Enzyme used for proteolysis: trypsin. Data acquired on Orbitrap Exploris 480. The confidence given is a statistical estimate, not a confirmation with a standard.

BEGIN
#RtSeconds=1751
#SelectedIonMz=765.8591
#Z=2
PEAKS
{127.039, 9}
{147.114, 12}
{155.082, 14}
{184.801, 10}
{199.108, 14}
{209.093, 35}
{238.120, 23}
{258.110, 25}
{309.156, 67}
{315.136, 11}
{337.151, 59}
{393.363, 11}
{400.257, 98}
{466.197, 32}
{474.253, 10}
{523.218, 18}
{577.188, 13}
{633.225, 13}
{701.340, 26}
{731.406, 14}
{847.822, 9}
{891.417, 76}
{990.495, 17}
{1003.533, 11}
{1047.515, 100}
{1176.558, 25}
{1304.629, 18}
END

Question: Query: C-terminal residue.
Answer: Lysine, K.

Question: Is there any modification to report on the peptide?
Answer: Yes, it bears carbamidomethylation on C8.

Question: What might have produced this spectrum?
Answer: EPGAEGVC(+57.02)ETTPGVK, 0.99

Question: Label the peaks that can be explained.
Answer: 147.114 y1+, 155.082 internal-PG, 199.108 a2+, 209.093 b2-H2O+, 258.110 internal-GAE, 337.151 b4-H2O+, 400.257 y4+, 466.197 b5-H2O+, 523.218 b6-H2O+, 701.340 y14++, 731.406 y7+, 891.417 y8+, 990.495 y9+, 1047.515 y10+, 1176.558 y11+, 1304.629 y13+

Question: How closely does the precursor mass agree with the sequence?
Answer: Using the theoretical m/z of 765.8589, one obtains an error of +0.3 ppm.

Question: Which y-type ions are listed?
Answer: y1, y4, y7, y8, y9, y10, y11, y13 and y14.

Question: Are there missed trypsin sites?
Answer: No missed sites.

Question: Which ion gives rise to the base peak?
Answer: Peak m/z 1047.515 -> y10+: the last 10 residues (GVCETTPGVK), charge 1+.